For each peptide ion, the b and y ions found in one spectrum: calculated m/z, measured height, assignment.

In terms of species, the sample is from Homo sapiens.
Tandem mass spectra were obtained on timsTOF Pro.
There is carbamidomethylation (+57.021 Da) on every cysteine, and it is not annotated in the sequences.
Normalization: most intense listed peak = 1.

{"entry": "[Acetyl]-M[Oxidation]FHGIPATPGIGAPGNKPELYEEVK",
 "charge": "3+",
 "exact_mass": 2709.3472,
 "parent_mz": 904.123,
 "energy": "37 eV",
 "mz": [246.181, 375.224, 406.692, 455.232, 474.181, 504.266, 531.202, 534.253, 619.305, 624.827, 644.286, 653.338, 654.824, 701.864, 737.383, 765.894, 780.414, 812.376, 822.436, 899.473, 913.424, 949.997, 965.978, 1006.509, 1034.042, 1067.498, 1090.583, 1119.094, 1168.573, 1180.582, 1233.094, 1237.603, 1282.628, 1305.668, 1308.641, 1402.721, 1530.780],
 "intensity": [0.28, 0.28, 0.28, 0.11, 0.21, 0.24, 0.39, 0.34, 0.25, 0.30, 1.00, 0.28, 0.19, 0.43, 0.19, 0.20, 0.11, 0.19, 0.07, 0.29, 0.15, 0.15, 0.13, 0.25, 0.35, 0.27, 0.18, 0.19, 0.03, 0.10, 0.36, 0.08, 0.11, 0.13, 0.19, 0.23, 0.04],
 "assignment": ["y2", "y3", "b7^2", "y7^2", "b3", "y4", "b4", "b10^2", "b12^2", "y10^2", "b5", "y11^2", "b13^2", "y12^2", "y13^2", "y14^2", "y6", "b7", "y15^2", "y17^2", "b8", "y18^2", "b19^2", "y8", "y20^2", "b10", "y21^2", "y22^2", "b22^2", "b11", "b23^2", "b12", "b24^2", "y11", "b13", "y12", "y14"]}

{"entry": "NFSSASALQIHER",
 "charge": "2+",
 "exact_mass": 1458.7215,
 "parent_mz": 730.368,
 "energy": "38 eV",
 "mz": [262.119, 304.162, 349.151, 436.183, 441.220, 507.220, 554.305, 594.252, 665.289, 682.363, 795.447, 866.484, 953.516, 1019.516, 1024.553, 1111.585, 1198.617, 1285.617],
 "intensity": [0.91, 0.53, 0.20, 0.34, 0.79, 0.35, 1.00, 0.42, 0.32, 0.71, 0.63, 0.09, 0.83, 0.43, 0.50, 0.90, 0.46, 0.47],
 "assignment": ["b2", "y2", "b3", "b4", "y3", "b5", "y4", "b6", "b7", "y5", "y6", "y7", "y8", "b10", "y9", "y10", "y11", "b12"]}

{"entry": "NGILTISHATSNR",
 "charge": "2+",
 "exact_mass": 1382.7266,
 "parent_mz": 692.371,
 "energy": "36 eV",
 "mz": [285.156, 376.194, 398.240, 477.242, 499.287, 548.279, 612.372, 685.338, 699.404, 772.370, 836.462, 885.454, 986.501, 1008.547, 1099.585],
 "intensity": [1.00, 0.41, 0.36, 0.53, 0.40, 0.70, 0.08, 0.39, 0.43, 0.93, 0.45, 0.78, 0.38, 0.07, 0.32],
 "assignment": ["b3", "y3", "b4", "y4", "b5", "y5", "b6", "y6", "b7", "y7", "b8", "y8", "y9", "b10", "y10"]}

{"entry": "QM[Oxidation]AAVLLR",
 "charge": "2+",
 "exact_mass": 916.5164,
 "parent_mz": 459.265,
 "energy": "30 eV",
 "mz": [288.203, 347.138, 401.287, 418.175, 500.355, 517.244, 571.393, 642.430, 789.465],
 "intensity": [0.15, 0.10, 0.26, 0.03, 0.50, 0.11, 0.45, 1.00, 0.11],
 "assignment": ["y2", "b3", "y3", "b4", "y4", "b5", "y5", "y6", "y7"]}

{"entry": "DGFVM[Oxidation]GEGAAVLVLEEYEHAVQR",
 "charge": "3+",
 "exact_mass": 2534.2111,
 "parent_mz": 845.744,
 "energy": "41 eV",
 "mz": [303.178, 320.124, 370.196, 402.246, 419.193, 473.283, 566.228, 610.342, 686.846, 739.385, 743.388, 752.292, 792.923, 809.313, 828.441, 880.351, 892.471, 902.448, 951.388, 956.992, 985.503, 1031.490, 1050.456, 1059.020, 1108.554, 1160.533, 1273.617, 1372.686, 1375.693, 1485.770],
 "intensity": [0.44, 1.00, 0.21, 0.26, 0.29, 0.43, 0.42, 0.50, 0.29, 0.39, 0.34, 0.36, 0.26, 0.13, 0.29, 0.11, 0.36, 0.23, 0.17, 0.23, 0.23, 0.26, 0.05, 0.42, 0.37, 0.10, 0.06, 0.12, 0.22, 0.12],
 "assignment": ["y2", "b3", "y6^2", "y3", "b4", "y4", "b5", "y5", "y11^2", "y6", "y12^2", "b7", "y13^2", "b8", "y14^2", "b9", "y16^2", "y7", "b10", "y17^2", "y18^2", "y8", "b11", "y19^2", "y20^2", "y9", "y10", "y11", "b14", "y12"]}

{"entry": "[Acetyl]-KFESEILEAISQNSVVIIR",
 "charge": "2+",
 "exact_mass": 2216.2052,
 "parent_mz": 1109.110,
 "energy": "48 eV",
 "mz": [288.203, 318.181, 401.287, 447.224, 500.355, 534.256, 663.298, 686.456, 776.383, 800.499, 889.467, 928.557, 1015.589, 1018.509, 1089.546, 1128.674, 1202.630, 1328.753],
 "intensity": [0.28, 0.53, 0.55, 0.53, 0.72, 0.67, 0.60, 0.58, 0.45, 0.54, 0.26, 0.16, 0.59, 1.00, 0.42, 0.24, 0.33, 0.45],
 "assignment": ["y2", "b2", "y3", "b3", "y4", "b4", "b5", "y6", "b6", "y7", "b7", "y8", "y9", "b8", "b9", "y10", "b10", "y12"]}

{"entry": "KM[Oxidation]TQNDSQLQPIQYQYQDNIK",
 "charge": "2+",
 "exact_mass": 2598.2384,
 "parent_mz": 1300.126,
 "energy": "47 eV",
 "mz": [374.240, 489.267, 617.325, 734.314, 908.447, 949.404, 1062.488, 1409.706],
 "intensity": [0.75, 0.42, 1.00, 0.85, 0.17, 0.19, 0.17, 0.86],
 "assignment": ["y3", "y4", "y5", "b6", "y7", "b8", "b9", "y11"]}